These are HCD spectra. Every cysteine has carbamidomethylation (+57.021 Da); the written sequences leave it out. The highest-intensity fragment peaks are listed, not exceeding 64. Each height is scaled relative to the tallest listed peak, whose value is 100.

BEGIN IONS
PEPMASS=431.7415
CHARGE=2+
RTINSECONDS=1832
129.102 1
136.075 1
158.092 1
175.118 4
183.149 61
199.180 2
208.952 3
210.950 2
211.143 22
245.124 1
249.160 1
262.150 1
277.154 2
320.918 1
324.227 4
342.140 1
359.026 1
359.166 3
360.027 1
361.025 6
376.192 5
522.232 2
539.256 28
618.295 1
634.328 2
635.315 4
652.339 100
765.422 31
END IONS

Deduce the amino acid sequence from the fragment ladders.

Precursor m/z 431.7415 at 2+ works out to 861.468 Da neutral mass.

y series from the C-terminal end, starting value H2O + H+ (19.018):
y1 175.118: +156.100 = R
y2 262.150: +87.032 = S
y3 376.192: +114.042 = N
y4 539.256: +163.064 = Y
y5 652.339: +113.083 = L/I
y6 765.422: +113.083 = L/I
Last y ion to whole peptide (MH+): 97.05 = P

For the b series, read from the N-terminus and start from a proton (1.007):
b2 211.143: +210.136 = perhaps L/I + P (order unknown)
b3 324.227: +113.084 = L/I

PILYNSR matches; calculated mass 861.471 Da. Note that the steps do not separate L from I.

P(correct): 0.99
Fragment annotation: 136.075 -> imm Y; 158.092 -> y1-NH3; 175.118 -> y1; 183.149 -> a2; 211.143 -> b2; 245.124 -> y2-NH3; 249.160 -> internal LY-CO; 262.150 -> y2; 277.154 -> internal LY; 324.227 -> b3; 359.166 -> y3-NH3; 376.192 -> y3; 522.232 -> y4-NH3; 539.256 -> y4; 634.328 -> y5-H2O; 635.315 -> y5-NH3; 652.339 -> y5; 765.422 -> y6